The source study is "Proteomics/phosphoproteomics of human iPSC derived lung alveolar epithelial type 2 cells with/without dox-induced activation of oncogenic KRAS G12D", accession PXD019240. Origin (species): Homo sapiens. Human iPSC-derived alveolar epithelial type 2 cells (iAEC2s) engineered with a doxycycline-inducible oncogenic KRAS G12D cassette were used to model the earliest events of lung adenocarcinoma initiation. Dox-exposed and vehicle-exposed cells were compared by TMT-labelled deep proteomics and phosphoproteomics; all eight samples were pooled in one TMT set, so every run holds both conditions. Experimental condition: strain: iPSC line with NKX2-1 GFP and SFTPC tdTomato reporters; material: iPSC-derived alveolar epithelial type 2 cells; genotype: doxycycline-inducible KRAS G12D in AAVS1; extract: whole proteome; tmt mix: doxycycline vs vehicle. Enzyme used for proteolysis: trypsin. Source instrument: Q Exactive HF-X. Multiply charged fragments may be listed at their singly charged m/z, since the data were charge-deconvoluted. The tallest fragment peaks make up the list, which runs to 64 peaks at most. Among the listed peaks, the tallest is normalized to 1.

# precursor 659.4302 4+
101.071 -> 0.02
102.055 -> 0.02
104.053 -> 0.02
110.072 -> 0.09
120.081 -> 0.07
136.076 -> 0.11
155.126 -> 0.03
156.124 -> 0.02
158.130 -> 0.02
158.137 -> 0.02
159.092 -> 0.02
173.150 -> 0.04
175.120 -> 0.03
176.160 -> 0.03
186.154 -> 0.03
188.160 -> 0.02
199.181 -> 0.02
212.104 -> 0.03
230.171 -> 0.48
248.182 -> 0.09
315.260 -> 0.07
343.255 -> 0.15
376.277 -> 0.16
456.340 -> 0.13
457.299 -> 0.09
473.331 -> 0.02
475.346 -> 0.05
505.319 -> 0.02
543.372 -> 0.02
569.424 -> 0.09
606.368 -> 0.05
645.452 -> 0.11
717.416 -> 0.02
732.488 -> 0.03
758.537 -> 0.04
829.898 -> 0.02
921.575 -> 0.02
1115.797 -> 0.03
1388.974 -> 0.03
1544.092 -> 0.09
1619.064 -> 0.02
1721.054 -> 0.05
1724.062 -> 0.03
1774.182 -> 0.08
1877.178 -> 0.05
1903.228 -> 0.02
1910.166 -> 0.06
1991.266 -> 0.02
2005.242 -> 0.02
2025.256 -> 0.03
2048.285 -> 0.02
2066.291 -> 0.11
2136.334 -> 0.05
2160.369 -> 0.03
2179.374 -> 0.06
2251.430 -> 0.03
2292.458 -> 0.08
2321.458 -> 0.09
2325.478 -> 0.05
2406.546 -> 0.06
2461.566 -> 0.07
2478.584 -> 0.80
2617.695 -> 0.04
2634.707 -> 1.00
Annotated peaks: 2634.707: parent, 230.171: tag ion, 376.277: y1, 343.255: b1, 456.340: b2, 645.452: y4, 136.076: immonium Y, 2066.291: y12, 569.424: b3, 1544.092: y8, 1774.182: y10, 2292.458: y14, 315.260: a1, 2179.374: y13, 475.346: y2, 1877.178: b10, 758.537: y5, 2160.369: b13, 732.488: b4, 1115.797: y6, 102.055: immonium E, 2048.285: y12-18, 1903.228: y11
Putative IDs:
#1 (+229.16)-LLIYETEAK(+229.16)K(+229.16)IGLVK(+229.16) [almost certain, 99%]
Modified residues: a TMT 6/10/11-plex tag on the N-terminus, a TMT 6/10/11-plex tag on K9, a TMT 6/10/11-plex tag on K10 and a TMT 6/10/11-plex tag on K15 | Formula: C113[13C]16H220N22[15N]4O30 | Intensity explained: 56% | Bond coverage: 11 of 14 | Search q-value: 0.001 | Measured neutral mass: 2633.692 Da | Stretches of unproven order: T6-E7, A8-K9, G12-L13